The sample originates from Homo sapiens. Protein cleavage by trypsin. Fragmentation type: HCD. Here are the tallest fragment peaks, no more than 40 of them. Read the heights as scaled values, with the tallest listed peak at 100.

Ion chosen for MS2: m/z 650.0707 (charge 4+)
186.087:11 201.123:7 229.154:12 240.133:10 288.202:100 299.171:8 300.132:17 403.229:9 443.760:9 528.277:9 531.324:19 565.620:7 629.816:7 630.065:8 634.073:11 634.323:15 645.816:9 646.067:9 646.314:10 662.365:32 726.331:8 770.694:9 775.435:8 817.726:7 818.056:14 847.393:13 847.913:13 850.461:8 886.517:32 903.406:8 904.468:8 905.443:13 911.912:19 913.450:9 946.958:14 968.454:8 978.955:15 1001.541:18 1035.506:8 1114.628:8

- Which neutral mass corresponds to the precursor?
  By the relation M = (m/z − 1.00728) × 4, M is 2596.254 Da.

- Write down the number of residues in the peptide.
  It contains 21 residues.

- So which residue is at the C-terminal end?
  Arginine, written R.

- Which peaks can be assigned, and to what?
  288.202  y2
403.229  y3
531.324  y4
662.365  y5
565.620  y13^3+
905.443  y14^2+
978.955  y15^2+
1035.506  y16^2+
528.277  b5
726.331  b12^2+
847.393  b14^2+
911.912  b15^2+
968.454  b16^2+
770.694  b19^3+
946.958  y15-64^2+
240.133  b2-17
634.073  p-64^4+
645.816  p-17^4+
634.323  p-64^4+ 13C
646.067  p-17^4+ 13C
646.314  p-17^4+ 13C2

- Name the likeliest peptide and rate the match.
  KQEAAIM(ox)DYNRDIEEIMKDIR [firm]